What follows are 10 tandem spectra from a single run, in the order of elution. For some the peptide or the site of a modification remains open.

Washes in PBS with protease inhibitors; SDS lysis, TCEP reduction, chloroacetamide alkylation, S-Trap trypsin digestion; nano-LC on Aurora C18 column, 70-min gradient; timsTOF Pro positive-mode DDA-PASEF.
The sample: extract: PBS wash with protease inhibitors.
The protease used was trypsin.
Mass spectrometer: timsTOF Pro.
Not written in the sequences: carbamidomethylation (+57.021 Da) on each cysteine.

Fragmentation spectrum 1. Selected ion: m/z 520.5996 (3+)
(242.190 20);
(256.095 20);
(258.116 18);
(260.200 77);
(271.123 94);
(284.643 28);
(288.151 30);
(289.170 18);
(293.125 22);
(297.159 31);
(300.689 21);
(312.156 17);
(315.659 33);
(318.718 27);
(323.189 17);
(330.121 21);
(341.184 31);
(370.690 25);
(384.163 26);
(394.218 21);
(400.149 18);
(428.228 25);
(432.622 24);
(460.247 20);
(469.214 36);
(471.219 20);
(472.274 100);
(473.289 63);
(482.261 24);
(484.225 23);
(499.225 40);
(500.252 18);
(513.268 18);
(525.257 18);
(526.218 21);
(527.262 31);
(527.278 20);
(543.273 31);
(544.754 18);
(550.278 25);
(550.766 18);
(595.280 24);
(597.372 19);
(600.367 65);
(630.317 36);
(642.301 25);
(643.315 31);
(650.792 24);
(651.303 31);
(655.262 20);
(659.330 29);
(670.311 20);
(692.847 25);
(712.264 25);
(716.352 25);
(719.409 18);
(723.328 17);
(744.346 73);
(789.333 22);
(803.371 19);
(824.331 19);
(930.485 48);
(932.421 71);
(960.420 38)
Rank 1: MR[+14.0157]P[+15.9949]GASGGSEKPDLK, 25%; or M[+15.9949]R[+14.0157]PGASGGSEKPDLK, 10%
The fragments leave the site open.
Fragment annotation (top candidate): y2 = 260.200, y4 = 472.274, y5 = 600.367, y5^2 = 300.689, y9 = 930.485, b5 = 543.273, b6^2 = 315.659, b8 = 744.346, b10 = 960.420, b11^2 = 544.754, b13^2 = 650.792, y8-H2O^2 = 428.228, y10-H2O^2 = 500.252, b5-H2O = 525.257, b13-NH3^2 = 642.301, a8 = 716.352, a10 = 932.421, KPD internal = 341.184

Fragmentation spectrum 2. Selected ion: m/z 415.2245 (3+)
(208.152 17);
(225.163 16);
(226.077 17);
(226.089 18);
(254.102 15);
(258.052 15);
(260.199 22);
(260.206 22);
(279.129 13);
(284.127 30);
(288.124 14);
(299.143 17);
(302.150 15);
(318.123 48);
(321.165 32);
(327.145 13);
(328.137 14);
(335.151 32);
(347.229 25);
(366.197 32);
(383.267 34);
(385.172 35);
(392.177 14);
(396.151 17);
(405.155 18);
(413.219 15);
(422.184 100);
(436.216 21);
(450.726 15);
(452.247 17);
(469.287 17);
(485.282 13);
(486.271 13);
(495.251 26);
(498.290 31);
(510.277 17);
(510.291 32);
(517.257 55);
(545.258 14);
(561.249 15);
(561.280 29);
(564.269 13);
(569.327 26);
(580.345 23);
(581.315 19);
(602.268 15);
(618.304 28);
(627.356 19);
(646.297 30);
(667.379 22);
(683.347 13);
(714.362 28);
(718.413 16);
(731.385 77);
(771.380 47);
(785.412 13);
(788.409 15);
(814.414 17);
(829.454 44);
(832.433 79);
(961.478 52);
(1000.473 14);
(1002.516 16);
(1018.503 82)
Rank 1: KPGETLT[-18.0106]LSCR, 35%
Fragment annotation: y2 = 335.151, y3 = 422.184, y5 = 618.304, y6 = 731.385, y6^2 = 366.197, y7 = 832.433, y8 = 961.478, y8^3 = 321.165, y9 = 1018.503, y2-NH3 = 318.123, y3-NH3 = 405.155, y4-H2O = 517.257, y6-NH3 = 714.362, y7-H2O = 814.414, y9-H2O = 1000.473, b5-H2O = 495.251, PGET internal = 385.172

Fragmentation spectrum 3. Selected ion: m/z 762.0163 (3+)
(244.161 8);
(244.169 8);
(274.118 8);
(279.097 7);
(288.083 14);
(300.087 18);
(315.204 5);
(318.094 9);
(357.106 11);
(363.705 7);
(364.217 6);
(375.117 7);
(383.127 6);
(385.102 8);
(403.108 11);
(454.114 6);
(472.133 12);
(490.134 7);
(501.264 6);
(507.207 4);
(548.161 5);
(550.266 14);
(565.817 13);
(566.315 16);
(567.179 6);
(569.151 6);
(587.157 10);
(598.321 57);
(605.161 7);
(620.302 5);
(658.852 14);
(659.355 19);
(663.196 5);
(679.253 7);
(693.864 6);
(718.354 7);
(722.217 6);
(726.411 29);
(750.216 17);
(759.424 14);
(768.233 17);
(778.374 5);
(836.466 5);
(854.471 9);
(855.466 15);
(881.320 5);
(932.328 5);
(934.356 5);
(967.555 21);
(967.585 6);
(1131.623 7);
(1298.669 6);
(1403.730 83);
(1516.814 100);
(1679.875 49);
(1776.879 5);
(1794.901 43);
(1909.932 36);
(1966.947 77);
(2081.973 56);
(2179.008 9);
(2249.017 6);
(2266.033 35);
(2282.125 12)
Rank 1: unassigned

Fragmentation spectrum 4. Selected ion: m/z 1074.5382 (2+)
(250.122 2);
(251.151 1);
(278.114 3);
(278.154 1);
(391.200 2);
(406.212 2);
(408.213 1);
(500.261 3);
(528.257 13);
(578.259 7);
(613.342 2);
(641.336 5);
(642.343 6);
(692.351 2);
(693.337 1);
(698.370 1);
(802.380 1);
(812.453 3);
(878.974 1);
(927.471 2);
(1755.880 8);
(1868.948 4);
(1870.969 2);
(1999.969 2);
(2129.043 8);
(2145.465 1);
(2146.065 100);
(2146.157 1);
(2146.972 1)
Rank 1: NYLHIGIDAAELEIGDQM[+15.9949]K selected as M+2, 80%; or NYLH[+15.9949]IGIDAAELEIGDQMK selected as M+2, 5%
The fragments leave the site open.
Fragment annotation (top candidate): y16 = 1755.880, y17 = 1868.948, b2 = 278.114, b3 = 391.200, b4 = 528.257, b5 = 641.336, b6 = 698.370, b18 = 1999.969, a2 = 250.122, a4 = 500.261, p = 2146.065, b5 isotope = 642.343

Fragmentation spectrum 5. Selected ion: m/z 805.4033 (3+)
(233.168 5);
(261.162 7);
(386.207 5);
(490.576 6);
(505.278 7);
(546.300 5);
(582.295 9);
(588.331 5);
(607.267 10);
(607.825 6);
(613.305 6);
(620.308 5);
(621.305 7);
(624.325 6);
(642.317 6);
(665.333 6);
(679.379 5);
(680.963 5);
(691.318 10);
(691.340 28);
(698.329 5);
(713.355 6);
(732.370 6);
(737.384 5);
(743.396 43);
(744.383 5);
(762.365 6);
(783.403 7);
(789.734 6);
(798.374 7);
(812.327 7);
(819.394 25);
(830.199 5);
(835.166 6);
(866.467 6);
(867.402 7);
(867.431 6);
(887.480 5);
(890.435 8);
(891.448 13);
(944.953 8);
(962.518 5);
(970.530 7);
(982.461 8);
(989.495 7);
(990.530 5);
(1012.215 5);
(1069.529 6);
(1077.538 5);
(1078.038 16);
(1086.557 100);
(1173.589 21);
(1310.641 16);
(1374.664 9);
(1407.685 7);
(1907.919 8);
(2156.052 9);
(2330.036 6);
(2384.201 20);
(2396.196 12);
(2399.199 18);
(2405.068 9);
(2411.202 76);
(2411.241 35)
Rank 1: no confident match

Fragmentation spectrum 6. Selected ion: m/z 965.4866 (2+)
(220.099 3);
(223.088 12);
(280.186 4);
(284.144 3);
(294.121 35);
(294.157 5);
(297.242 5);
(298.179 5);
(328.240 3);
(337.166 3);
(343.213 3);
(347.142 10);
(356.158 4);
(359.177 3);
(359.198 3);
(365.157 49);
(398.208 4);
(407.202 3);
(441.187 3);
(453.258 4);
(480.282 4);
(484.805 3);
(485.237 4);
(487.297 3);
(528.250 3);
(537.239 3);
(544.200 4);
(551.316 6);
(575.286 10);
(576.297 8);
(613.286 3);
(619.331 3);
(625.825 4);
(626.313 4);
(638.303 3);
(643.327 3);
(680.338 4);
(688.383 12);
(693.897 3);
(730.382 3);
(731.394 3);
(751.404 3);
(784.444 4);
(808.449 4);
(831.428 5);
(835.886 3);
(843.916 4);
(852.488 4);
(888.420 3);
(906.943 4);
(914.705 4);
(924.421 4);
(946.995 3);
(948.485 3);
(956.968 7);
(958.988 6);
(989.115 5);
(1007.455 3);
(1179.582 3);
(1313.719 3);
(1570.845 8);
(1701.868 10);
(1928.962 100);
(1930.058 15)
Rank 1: [+27.9949]-GHAAPILYAAWAEAGYIK, 90%
Elemental formula: C92H132N22O24
Mass error: -10.3 ppm
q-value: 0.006
Fragment annotation: y4 = 480.282, y5 = 551.316, y7 = 751.404, b3 = 294.121, b4 = 365.157, b6 = 575.286, b7 = 688.383, b11 = 1179.582, b12^2 = 625.825, b16^2 = 835.886, y11-NH3^2 = 613.286, b4-H2O = 347.142, p-NH3^2 = 956.968

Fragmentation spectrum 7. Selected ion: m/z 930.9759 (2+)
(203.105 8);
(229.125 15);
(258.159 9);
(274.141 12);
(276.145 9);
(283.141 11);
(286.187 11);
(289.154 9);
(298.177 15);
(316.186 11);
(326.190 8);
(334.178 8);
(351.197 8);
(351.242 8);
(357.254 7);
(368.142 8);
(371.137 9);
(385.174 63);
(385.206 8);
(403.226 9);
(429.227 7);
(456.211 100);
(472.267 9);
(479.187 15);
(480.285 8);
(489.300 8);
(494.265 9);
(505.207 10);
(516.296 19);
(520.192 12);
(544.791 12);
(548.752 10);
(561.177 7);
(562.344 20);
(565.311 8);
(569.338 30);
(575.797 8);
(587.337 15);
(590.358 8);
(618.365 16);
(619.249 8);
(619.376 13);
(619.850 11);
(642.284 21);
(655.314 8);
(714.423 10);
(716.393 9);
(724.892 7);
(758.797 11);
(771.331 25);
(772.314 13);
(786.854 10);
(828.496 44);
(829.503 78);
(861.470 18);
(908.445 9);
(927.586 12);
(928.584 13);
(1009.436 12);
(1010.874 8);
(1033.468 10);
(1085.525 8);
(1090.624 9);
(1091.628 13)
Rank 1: [+27.9949]-DIQAWEYVPLGPFLGK, 40%
Fragment annotation: y6 = 618.365, y8 = 828.496, y10 = 1090.624, b3 = 385.174, b4 = 456.211, b5 = 642.284, b6 = 771.331, b8 = 1033.468, y7-NH3 = 714.423, b3-NH3 = 368.142

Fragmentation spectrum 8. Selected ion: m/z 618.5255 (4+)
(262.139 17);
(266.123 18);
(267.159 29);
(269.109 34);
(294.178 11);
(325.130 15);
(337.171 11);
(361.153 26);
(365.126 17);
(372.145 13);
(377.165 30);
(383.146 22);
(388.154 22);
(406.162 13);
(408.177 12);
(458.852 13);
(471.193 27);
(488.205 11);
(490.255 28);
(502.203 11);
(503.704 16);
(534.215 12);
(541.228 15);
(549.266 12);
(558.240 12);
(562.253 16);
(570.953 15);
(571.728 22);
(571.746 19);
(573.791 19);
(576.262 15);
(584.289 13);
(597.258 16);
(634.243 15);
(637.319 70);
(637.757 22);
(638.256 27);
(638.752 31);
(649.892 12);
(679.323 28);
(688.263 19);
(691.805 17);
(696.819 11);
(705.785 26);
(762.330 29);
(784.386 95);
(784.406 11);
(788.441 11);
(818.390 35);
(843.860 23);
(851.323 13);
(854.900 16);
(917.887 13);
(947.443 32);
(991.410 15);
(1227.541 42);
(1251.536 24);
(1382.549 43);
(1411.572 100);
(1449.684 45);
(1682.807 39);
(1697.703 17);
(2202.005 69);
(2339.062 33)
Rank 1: not identified

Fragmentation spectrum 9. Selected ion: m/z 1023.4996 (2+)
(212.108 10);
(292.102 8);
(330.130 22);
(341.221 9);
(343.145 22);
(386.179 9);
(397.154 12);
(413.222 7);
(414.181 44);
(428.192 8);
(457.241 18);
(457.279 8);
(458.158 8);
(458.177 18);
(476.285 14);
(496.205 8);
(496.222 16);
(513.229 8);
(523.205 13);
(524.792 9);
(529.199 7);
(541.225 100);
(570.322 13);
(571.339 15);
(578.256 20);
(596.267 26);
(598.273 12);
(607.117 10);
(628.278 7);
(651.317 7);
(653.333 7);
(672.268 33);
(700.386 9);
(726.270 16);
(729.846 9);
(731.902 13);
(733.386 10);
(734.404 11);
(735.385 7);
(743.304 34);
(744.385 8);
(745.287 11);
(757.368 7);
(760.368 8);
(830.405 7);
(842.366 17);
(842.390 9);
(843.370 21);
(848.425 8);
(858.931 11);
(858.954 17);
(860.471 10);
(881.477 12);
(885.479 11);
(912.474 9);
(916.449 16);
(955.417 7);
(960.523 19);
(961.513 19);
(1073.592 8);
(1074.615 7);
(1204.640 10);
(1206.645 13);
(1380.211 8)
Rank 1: [+27.9949]-SVDPNMAVMLLNYLYFK, 90%
Elemental formula: C95H144N20O26S2
Mass error: -7.6 ppm
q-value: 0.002
Fragment annotation: y3 = 457.241, y4 = 570.322, y5 = 733.386, y7 = 960.523, y8 = 1073.592, y9 = 1204.640, y14^2 = 858.954, y15^2 = 916.449, b3 = 330.130, b5 = 541.225, b6 = 672.268, b7 = 743.304, b8 = 842.366, y6-NH3 = 830.405, b5-H2O = 523.205, b7-NH3 = 726.270, b9-H2O = 955.417, a5 = 513.229, PNM internal = 343.145, PNMA internal = 414.181

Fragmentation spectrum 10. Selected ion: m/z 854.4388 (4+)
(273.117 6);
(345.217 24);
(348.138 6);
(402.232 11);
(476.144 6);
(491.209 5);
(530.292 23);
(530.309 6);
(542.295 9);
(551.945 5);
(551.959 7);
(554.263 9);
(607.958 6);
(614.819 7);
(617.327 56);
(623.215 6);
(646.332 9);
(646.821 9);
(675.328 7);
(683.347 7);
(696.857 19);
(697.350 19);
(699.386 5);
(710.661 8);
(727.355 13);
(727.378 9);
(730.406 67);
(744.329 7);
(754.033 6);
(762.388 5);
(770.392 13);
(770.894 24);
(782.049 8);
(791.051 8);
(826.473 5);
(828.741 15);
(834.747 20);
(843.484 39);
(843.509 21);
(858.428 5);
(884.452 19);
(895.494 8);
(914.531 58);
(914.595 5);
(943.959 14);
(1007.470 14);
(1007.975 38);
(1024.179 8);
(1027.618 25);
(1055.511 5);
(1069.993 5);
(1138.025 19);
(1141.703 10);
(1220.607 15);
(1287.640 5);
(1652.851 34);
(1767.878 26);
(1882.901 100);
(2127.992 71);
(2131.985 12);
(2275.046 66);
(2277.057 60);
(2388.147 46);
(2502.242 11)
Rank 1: not identified